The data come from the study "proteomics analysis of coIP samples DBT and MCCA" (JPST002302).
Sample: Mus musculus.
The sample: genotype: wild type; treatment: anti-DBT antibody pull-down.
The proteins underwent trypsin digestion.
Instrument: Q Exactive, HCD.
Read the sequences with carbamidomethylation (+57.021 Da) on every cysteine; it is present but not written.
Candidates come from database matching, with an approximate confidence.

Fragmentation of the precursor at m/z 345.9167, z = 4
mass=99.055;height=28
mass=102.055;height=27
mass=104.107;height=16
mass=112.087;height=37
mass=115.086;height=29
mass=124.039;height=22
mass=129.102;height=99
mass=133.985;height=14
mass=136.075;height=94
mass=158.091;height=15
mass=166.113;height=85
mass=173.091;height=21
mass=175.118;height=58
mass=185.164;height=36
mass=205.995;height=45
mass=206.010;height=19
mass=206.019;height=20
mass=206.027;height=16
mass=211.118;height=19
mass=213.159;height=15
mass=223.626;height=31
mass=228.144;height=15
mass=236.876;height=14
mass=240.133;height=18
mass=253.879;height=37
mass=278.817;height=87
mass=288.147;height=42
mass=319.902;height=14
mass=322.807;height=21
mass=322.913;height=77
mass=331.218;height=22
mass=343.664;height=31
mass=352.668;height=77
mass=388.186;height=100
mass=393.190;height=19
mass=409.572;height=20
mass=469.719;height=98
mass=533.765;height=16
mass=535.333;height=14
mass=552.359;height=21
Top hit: NAEKYAEEDRR
Confidence: almost certain
Other possibilities: nothing close
Modified residues: none | Molecular formula: C56H89N19O22 | Monoisotopic mass: 1379.6430 Da | Error: -3.8 ppm | Explained intensity: 49% | Backbone bonds with an ion: 8 of 10 | Source protein: Stress-70 protein, mitochondrial (Hspa9, P38647) | Protein positions: 564-574 | Precursor neutral mass: 1379.638 Da | Order not shown by the fragments: N1-E3
Assignments:
* 102.055 = imm(E)
* 112.087 = imm(R-NH3)
* 136.075 = imm(Y)
* 158.091 = a2
* 166.113 = y2(2+)
* 175.118 = y1
* 223.626 = y3(2+)
* 288.147 = y4(2+)
* 331.218 = y2
* 343.664 = y5-H2O(2+)
* 352.668 = y5(2+)
* 388.186 = y6(2+)
* 469.719 = y7(2+)
* 533.765 = y8(2+)